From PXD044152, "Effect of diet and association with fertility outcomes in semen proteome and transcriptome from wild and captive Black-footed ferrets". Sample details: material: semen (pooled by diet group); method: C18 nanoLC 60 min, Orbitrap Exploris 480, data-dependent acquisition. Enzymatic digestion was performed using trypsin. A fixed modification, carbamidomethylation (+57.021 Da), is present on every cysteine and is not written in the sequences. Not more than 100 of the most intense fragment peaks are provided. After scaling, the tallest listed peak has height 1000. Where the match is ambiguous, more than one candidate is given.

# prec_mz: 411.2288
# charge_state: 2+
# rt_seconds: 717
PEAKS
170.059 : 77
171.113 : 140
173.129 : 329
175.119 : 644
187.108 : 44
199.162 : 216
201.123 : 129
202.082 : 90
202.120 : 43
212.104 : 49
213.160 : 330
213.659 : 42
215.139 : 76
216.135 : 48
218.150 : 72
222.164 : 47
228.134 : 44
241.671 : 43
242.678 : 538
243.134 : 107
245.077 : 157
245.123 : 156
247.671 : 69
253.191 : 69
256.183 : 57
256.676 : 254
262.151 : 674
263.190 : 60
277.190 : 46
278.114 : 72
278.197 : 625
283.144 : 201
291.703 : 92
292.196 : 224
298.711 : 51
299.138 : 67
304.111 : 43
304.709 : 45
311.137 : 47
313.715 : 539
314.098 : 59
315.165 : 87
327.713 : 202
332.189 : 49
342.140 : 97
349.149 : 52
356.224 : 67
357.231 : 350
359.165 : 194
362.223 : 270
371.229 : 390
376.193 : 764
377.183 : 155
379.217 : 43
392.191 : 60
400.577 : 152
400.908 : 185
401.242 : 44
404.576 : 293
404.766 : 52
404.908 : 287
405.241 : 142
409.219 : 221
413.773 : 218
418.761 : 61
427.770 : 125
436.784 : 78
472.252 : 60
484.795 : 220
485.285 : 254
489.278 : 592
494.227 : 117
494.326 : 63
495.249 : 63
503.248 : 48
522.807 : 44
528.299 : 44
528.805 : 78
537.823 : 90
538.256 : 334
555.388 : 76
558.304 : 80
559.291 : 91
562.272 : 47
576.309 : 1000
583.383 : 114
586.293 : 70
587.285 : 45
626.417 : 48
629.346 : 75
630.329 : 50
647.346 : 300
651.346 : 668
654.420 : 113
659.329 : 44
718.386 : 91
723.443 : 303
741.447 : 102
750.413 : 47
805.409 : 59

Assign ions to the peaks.
175.12 y1 | 409.22 y3 | 651.35 y5 | 750.41 y6 | 171.11 b2 | 647.35 b6 | 392.19 y3-NH3

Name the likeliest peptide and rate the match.
AVIEYAR [very strong, 99%]

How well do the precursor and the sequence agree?
Theory gives m/z 411.2294; the error is then -1.5 ppm.

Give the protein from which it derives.
Beta-hexosaminidase (HEXB, A0A8U0N4T7, Mustela putorius), residues 247 to 253; it is shared, with other genes numbering 1.

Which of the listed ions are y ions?
y1, y3, y5 and y6.